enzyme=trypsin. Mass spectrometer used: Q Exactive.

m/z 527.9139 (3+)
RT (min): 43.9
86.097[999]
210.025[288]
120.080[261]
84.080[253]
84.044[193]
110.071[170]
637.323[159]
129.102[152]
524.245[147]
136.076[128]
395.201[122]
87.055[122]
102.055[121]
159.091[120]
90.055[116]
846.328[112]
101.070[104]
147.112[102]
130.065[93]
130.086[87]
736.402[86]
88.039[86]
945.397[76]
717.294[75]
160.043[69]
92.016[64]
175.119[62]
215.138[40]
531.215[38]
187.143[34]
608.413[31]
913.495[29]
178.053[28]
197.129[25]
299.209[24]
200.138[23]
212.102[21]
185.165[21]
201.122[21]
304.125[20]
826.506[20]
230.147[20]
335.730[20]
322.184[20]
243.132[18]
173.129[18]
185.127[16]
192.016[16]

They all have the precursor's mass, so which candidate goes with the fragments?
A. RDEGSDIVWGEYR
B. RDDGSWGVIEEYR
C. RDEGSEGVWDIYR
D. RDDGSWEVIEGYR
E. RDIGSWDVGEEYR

Selected: D, RDDGSWEVIEGYR. Matched fragment ions of the b and y series: 2 for A, 3 for B, 1 for C, 9 for D and 1 for E.

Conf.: 0.99
Peak assignments:
84.044 → Imm-E-H2O
86.097 → Imm-L/I
88.039 → Imm-D
102.055 → Imm-E
136.076 → Imm-Y
159.091 → Imm-W
175.119 → y1
215.138 → IE-CO internal
243.132 → IE internal
395.201 → y3
524.245 → y4
531.215 → b5
637.323 → y5
717.294 → b6
736.402 → y6
846.328 → b7
945.397 → b8